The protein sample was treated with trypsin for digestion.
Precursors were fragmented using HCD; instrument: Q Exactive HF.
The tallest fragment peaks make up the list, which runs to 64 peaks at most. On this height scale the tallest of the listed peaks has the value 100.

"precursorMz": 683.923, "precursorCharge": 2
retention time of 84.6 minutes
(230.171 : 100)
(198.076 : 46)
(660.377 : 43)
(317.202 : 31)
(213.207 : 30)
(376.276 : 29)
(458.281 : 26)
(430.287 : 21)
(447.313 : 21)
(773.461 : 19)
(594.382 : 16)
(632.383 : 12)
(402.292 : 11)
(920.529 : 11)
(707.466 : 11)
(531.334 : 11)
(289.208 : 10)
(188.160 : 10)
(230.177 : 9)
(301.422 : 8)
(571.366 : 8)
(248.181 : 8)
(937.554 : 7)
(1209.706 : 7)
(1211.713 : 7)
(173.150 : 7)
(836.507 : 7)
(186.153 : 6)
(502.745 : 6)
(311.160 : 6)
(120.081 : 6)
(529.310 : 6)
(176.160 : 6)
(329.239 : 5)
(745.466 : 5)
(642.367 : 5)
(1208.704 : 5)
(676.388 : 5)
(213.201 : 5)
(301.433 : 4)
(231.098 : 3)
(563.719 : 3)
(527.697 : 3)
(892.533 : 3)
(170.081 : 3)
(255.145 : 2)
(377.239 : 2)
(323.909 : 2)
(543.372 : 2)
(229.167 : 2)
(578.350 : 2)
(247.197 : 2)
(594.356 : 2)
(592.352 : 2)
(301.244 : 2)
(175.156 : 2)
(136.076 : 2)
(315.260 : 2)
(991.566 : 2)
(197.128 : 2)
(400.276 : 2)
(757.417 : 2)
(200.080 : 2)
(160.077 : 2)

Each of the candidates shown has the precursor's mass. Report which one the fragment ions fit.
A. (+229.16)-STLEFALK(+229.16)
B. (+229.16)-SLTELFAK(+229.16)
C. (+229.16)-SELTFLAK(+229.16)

(B)
How many b and y ions does each candidate match? 7 for A, 13 for B and 7 for C.

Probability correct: 0.99
Ion assignments: 120.081 [imm. F]; 230.171 [whole tag]; 231.098 [internal TE]; 289.208 [a1]; 317.202 [b1]; 376.276 [y1]; 402.292 [a2]; 430.287 [b2]; 447.313 [y2]; 531.334 [b3]; 594.382 [y3]; 632.383 [a4]; 642.367 [b4-H2O]; 660.377 [b4]; 707.466 [y4]; 745.466 [a5]; 773.461 [b5]; 836.507 [y5]; 892.533 [a6]; 920.529 [b6]; 937.554 [y6]; 991.566 [b7]